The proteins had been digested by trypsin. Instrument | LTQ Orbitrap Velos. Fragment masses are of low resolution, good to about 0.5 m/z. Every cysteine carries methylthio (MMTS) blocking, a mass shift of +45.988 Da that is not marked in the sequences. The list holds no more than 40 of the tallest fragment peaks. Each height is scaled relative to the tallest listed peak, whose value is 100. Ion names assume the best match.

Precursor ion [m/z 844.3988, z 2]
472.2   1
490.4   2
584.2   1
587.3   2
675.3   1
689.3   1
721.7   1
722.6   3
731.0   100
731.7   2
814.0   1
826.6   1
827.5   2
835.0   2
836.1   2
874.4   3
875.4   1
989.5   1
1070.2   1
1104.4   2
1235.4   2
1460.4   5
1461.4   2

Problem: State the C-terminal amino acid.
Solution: Arginine [R].

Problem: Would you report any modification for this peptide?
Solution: No, there is none to report.

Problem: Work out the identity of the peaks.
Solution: y6 689.3, y13-NH3++ 722.6, y13++ 731.0, y8 874.4, y8 M+1 875.4, y13 1460.4, y13 M+1 1461.4

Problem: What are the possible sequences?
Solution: VQPQMDDGQAQAMLR
ID confidence: 99%
Also possible: none

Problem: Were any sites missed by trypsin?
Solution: No, none.

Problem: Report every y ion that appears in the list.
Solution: y6, y8 and y13.